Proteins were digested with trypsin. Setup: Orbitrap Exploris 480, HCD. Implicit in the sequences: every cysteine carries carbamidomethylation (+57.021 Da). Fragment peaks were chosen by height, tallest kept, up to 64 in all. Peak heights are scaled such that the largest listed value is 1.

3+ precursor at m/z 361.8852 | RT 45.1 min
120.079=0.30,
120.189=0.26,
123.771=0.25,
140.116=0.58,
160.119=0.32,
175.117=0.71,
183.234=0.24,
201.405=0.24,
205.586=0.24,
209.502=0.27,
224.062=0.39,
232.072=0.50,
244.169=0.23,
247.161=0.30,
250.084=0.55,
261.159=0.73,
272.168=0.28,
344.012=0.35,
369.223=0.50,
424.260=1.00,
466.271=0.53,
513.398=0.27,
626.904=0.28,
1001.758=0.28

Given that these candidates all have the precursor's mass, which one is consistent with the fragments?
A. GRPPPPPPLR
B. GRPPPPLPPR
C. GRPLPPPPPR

C
Matched b and y ion counts: 1 for A, 3 for B and 6 for C.

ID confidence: 99%
Identified fragments: 175.117 is y(1) | 261.159 is b(5)++ | 272.168 is y(2) | 369.223 is y(3) | 424.260 is b(4) | 466.271 is y(4)